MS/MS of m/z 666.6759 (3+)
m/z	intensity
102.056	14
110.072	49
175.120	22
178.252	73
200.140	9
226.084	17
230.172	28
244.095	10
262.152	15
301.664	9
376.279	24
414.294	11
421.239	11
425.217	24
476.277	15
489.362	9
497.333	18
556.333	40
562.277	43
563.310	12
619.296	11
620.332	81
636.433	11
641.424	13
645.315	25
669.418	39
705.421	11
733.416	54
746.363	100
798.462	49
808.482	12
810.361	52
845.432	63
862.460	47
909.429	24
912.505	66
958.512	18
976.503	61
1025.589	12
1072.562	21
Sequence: (+229.16)-M(+15.99)VSGLENLVTM(+15.99)HYSR - very high, 99%
Modified residues: a TMT 6/10/11-plex tag on the N-terminus, oxidation on M1 and oxidation on M11
Chemical formula: C82[13C]4H141N22[15N]O27S2
Theoretical neutral mass: 1996.9913 Da
Precursor mass error: +7.3 ppm
Explained intensity: 83%
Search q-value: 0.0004
Source protein: Asp/Glu/hydantoin racemase (Dhaf_0302, B8G0V0)
Position in protein: 32-46
Taxon: Desulfitobacterium hafniense
Observed mass: 1997.006 Da
Matched peaks: imm E = 102.06 | imm H = 110.07 | y1 = 175.12 | int EN-H2O = 226.08 | tag ion = 230.17 | int EN = 244.10 | y2 = 262.15 | y3 = 425.22 | b2 = 476.28 | b4-CH4SO = 556.33 | y4 = 562.28 | b3 = 563.31 | b4 = 620.33 | y5-CH4SO = 645.32 | b5-CH4SO = 669.42 | a5 = 705.42 | b5 = 733.42 | y6-CH4SO = 746.36 | b6-CH4SO = 798.46 | y6 = 810.36 | y7-CH4SO = 845.43 | b6 = 862.46 | y7 = 909.43 | b7-CH4SO = 912.51 | y8-CH4SO = 958.51 | b7 = 976.50 | b8-CH4SO = 1025.59 | b8-NH3 = 1072.56

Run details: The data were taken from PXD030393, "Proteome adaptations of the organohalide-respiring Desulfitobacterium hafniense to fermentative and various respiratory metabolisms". Organism: Desulfitobacterium hafniense DCB-2. Experimental condition: strain: DCB-2; material: cells; extract: OFF-Gel peptide fraction; fraction: 09. enzyme=trypsin. Spectra from Orbitrap Fusion Lumos, fragmentation method HCD.